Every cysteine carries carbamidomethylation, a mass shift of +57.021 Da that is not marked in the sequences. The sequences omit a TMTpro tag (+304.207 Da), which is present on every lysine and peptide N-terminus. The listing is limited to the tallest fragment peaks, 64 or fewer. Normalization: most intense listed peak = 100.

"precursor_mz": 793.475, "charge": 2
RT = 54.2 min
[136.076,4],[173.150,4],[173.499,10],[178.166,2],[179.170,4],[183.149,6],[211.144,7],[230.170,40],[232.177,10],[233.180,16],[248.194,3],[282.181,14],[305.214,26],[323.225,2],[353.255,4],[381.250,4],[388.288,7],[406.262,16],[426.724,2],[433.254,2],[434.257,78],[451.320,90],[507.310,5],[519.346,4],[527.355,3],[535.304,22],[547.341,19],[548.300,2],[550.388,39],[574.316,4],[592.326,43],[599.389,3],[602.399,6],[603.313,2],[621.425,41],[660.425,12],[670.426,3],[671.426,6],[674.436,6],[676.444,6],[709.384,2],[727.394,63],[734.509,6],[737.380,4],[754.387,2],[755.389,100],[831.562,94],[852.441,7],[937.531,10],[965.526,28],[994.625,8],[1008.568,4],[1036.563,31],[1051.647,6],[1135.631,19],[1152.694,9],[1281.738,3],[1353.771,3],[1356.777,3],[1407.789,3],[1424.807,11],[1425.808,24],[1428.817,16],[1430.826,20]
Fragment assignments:
imm. Y	136.076
internal-PL-CO	183.149
internal-PL	211.144
internal-PLA	282.181
cleaved tag	305.214
internal-PLAV	381.250
a1	406.262
b1	434.257
y1	451.320
a2	507.310
b2	535.304
y2	550.388
b3-H2O	574.316
b3	592.326
y3	621.425
a4	727.394
y4	734.509
b4-H2O	737.380
b4	755.389
y5	831.562
b5	852.441
a6	937.531
b6	965.526
y6	994.625
a7	1008.568
b7	1036.563
y7	1051.647
b8	1135.631
y8	1152.694
Peptide call: ETGYPLAVK, very strong, 99%
Modified residues: only the fixed ones | Monoisotopic mass: 1584.9372 Da | Explained intensity: 75% | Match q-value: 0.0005 | Protein match: Ubiquitin carboxyl-terminal hydrolase (Usp5, A6ILL7) | Position in protein: 239-247 | Organism: Rattus norvegicus | Order not fixed by the main ion series: none

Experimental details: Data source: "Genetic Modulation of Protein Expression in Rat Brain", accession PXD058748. The sample was taken from Rattus norvegicus. Sample conditions: material: whole brain. Proteolysis was carried out with trypsin. Acquisition: HCD on Orbitrap Fusion.